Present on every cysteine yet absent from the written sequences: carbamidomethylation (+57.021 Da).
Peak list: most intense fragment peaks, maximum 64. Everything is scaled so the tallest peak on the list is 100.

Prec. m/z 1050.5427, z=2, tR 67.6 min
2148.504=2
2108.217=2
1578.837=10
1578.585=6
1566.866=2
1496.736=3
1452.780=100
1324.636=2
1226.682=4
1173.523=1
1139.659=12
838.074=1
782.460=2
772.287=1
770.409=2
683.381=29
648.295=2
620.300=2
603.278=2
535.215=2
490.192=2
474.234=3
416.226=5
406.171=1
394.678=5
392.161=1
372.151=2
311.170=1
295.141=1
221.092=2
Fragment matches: y14 (1452.780), y7 (683.381), y11 (1139.659), y4 (416.226), y12 (1226.682), b14-H2O (1496.736), b5 (535.215), y8 (782.460), b6 (648.295), a6 (620.300), int. GGQE (372.151), b2 (221.092), b4 (406.171)
Candidate sequences:
1) YGGQEIPESPFLVPVAPSGR (confidence 90%)
Molecular formula: C96H146N24O29 | Calculated mass: 2099.0688 Da | Precursor mass error: +1.0 ppm | Bonds covered: 9 of 19 | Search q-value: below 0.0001

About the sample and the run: The analysed material came from Schistosoma mansoni. Digestion protease: trypsin. Which instrument? Q Exactive HF.